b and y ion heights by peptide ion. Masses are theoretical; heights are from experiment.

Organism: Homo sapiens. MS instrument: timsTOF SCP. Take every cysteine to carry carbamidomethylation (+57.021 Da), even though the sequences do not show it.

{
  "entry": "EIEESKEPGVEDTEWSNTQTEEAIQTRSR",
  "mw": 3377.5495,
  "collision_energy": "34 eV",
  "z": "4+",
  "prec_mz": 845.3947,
  "masses": [903.940,716.346,845.389,1141.020,614.291,659.839,968.461,671.804,879.889,549.769,722.328,710.363,1018.985,923.405,372.177,810.900,786.849,1267.591,501.219,1076.499,1227.574,999.463,767.384],
  "heights": [100,70,63,59,54,51,51,50,50,48,46,42,42,40,37,35,32,31,30,28,22,12,11],
  "assignment": ["y15^2","b6","b7","y19^2","b11^2","y11^2","y16^2","b12^2","b15^2","b10^2","b13^2","y12^2","y17^2","b16^2","b3","y14^2","b14^2","y22^2","b4","y18^2","b11","b9","y13^2"]
}

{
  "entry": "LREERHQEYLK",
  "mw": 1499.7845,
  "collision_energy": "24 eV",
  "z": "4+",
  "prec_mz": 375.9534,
  "masses": [539.773,423.260,342.693,684.379,475.252,399.235,528.278,552.303],
  "heights": [100,92,67,64,57,48,46,31],
  "assignment": ["b8^2","y3","b5^2","b5","b7^2","b3","b4","y4"]
}

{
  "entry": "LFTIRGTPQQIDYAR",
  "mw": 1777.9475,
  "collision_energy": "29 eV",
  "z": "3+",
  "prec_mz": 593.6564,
  "masses": [765.389,759.905,409.219,652.839,507.790,637.330,383.198,495.754,524.246,571.819,475.292,833.439,443.761,261.160,319.169,1148.569,802.925,893.448,709.381,767.407,362.207,789.462,1014.573,447.227,886.515,631.393,1142.632,990.500],
  "heights": [100,94,91,75,72,72,71,70,68,62,61,54,52,49,47,46,43,43,36,35,34,33,29,27,25,23,14,10],
  "assignment": ["y6","y13^2","y3","y11^2","b9^2","y5","y6^2","y8^2","y4","b10^2","b4","y14^2","b8^2","b2","y5^2","y10","b14^2","y7","y12^2","b13^2","b3","b7","b9","y7^2","b8","b5","b10","y8"]
}

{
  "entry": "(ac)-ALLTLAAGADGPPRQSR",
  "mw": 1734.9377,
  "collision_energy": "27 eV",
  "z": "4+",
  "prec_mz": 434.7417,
  "masses": [520.765,456.736,696.429,737.904,340.223,399.222],
  "heights": [100,97,47,45,43,38],
  "assignment": ["y10^2","y8^2","b7","b15^2","b3","y7^2"]
}

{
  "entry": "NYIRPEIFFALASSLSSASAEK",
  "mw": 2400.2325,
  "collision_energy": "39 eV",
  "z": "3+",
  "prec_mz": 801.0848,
  "masses": [626.330,718.390,966.474,590.811,1033.547,682.872,679.326,505.262,575.801,1368.701,758.388,792.410,773.394,1062.570,879.442,1221.632,592.294,517.277,391.198,1150.595,547.299,434.225,886.478,879.451,340.167,1180.615,1037.511,1251.652,276.155],
  "heights": [100,88,77,75,69,66,56,52,52,45,42,42,41,41,38,37,36,36,35,34,31,29,27,27,22,20,14,11,4],
  "assignment": ["b10^2","b12^2","y10","b9^2","b8","b11^2","y7","y5","y12^2","y14","y15^2","y8","b6","y20^2","y9","y13","y6","b8^2","b3","y12","b4","y4","b7","y17^2","y7^2","b9","y11","b10","y2"]
}

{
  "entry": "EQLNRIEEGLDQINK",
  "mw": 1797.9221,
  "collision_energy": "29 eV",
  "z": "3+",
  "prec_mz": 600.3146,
  "masses": [617.325,713.352,826.916,458.740,771.418,714.876,657.854,523.262,579.804,394.219,261.156,916.473,1045.516,442.235,377.714,502.298,730.409,641.337,787.431,1012.506,374.240,754.421],
  "heights": [100,99,98,96,96,92,77,77,74,70,68,68,68,62,62,59,57,52,41,37,26,17],
  "assignment": ["y5","b12^2","b14^2","y8^2","y13^2","y12^2","y11^2","y9^2","y10^2","y7^2","y2","y8","y9","b7^2","b6^2","y4","y6","b5","y7","b8","y3","b6"]
}

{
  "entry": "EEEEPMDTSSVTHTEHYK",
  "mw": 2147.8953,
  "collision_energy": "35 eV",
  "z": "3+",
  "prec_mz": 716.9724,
  "masses": [816.870,768.343,702.823,945.912,576.278,259.092,388.135,517.178,1010.434,814.384],
  "heights": [100,94,75,62,55,52,51,48,46,41],
  "assignment": ["y14^2","y13^2","y12^2","y16^2","y4","b2","b3","b4","y17^2","y6"]
}

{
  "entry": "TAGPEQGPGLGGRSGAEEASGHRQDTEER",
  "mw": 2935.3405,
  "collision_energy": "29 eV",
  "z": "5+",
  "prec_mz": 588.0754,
  "masses": [643.298,327.166,564.263,607.779,641.289,584.267,456.209,304.162,535.752,772.340,534.252,761.866,707.819],
  "heights": [100,52,52,47,33,31,31,29,27,27,22,22,20],
  "assignment": ["y11^2","b4","y9^2","y10^2","b7","b6","b5","y2","y8^2","y13^2","y4","b17^2","y12^2"]
}

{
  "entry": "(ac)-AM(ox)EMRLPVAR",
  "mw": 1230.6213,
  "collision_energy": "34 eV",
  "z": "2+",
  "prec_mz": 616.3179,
  "masses": [246.156,442.277,555.361,1057.517,790.359,390.133],
  "heights": [100,87,85,81,74,39],
  "assignment": ["y2","y4","y5","b9","b6","b3"]
}